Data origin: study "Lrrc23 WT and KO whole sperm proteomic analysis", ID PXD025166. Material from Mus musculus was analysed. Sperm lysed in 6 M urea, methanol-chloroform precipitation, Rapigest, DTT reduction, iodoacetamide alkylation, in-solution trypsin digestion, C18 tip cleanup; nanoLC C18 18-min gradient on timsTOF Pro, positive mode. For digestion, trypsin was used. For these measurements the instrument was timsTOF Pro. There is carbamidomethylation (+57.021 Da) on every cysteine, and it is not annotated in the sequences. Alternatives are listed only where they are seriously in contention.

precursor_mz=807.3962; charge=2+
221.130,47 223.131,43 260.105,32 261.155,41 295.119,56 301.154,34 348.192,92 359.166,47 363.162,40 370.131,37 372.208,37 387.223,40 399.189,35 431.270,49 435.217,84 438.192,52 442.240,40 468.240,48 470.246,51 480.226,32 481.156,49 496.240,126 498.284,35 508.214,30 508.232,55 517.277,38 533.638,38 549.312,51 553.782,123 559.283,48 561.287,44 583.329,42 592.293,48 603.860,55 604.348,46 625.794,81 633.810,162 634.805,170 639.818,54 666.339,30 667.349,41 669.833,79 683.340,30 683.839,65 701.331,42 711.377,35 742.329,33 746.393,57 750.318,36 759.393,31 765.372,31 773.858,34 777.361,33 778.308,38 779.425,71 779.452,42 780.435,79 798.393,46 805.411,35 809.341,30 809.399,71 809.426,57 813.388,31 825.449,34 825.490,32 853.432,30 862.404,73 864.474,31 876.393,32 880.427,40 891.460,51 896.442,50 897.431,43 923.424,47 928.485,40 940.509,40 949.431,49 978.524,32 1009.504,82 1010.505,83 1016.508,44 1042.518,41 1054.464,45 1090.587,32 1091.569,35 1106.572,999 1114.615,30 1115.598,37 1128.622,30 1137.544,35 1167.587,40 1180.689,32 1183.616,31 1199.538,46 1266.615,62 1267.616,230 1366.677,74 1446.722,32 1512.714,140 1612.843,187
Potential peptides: {"TFVCPTEIVAFSDK": "99%"}
PTMs: only the fixed ones
Chemical formula: C73H112N16O23S
Mass error: -1.8 ppm
Share of listed intensity explained: 35%
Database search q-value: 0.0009
Observed mass: 1612.778 Da
Order not fixed by the main ion series: T6-E7, V9-A10, F11-K14
Assigned peaks: a(2) = 221.13, b(3) = 348.19, a(4) = 480.23, y(4) = 496.24, b(4) = 508.21, y(10)^2+ = 553.78, y(11)^2+ = 633.81, y(6) = 666.34, y(12)^2+ = 683.34, y(7) = 779.43, precursor-H2O^2+ = 798.39, y(8)-NH3 = 891.46, y(9) = 1009.50, y(9) isotope = 1010.51, y(10) = 1106.57, y(11) = 1266.62, y(13) = 1512.71